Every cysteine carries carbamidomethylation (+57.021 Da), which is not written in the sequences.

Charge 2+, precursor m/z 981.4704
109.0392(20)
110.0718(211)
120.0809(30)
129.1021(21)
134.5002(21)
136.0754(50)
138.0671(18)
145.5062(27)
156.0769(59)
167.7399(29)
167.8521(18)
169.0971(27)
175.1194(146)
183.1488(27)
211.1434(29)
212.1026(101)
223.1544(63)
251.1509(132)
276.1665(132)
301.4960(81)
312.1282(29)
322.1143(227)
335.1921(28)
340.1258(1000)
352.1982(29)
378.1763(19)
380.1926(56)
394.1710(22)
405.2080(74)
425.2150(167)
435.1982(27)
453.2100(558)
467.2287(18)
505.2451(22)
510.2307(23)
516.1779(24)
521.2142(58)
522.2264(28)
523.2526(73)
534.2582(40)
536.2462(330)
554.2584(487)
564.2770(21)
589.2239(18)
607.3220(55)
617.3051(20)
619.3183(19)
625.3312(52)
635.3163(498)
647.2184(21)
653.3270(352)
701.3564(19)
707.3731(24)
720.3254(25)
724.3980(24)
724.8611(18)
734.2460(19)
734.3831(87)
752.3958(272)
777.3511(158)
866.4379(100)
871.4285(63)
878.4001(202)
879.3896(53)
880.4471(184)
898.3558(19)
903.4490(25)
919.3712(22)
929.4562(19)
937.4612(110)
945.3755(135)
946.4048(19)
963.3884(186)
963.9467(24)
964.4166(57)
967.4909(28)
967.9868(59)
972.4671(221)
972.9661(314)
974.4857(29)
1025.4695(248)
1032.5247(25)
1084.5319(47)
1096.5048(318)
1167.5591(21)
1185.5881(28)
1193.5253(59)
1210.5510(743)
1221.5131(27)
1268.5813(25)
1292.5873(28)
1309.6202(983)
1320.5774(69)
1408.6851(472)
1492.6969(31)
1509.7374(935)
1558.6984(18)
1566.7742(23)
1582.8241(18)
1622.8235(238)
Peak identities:
175.1194  y1
276.1665  y2
405.2080  y3
534.2582  y4
720.3254  y5
777.3511  y6
878.4001  y7
1025.4695  y8
1096.5048  y9
1210.5510  y10
1309.6202  y11
1408.6851  y12
1509.7374  y13
1622.8235  y14
880.4471  y15 2+
340.1258  b3
453.2100  b4
554.2584  b5
653.3270  b6
752.3958  b7
866.4379  b8
1084.5319  b10
1185.5881  b11
1193.5253  y10-NH3
1292.5873  y11-NH3
1492.6969  y13-NH3
871.4285  y15-H2O 2+
322.1143  b3-H2O
435.1982  b4-H2O
536.2462  b5-H2O
635.3163  b6-H2O
734.3831  b7-H2O
425.2150  b8-NH3 2+
312.1282  a3
625.3312  a6
724.3980  a7
972.4671  parent-H2O 2+
972.9661  parent-NH3 2+
223.1544  internal HL-CO
251.1509  internal HL
352.1982  internal HLT
467.2287  internal DHLT
110.0718  immonium H
120.0809  immonium F
Candidates, best first:
1. SDHLTVVNAFTGWEETR (99%)
PTMs: none; Formula: C86H128N24O29; Cleavages seen: 15 of 16; Organism: Gallus gallus; Residues whose order the peaks leave open: S1-D2

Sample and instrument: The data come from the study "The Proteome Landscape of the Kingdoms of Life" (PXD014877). The sample: organism: Gallus gallus; fraction: high-pH fraction 7. Digestion enzyme: trypsin. The instrument was Q Exactive, and the fragmentation method was HCD.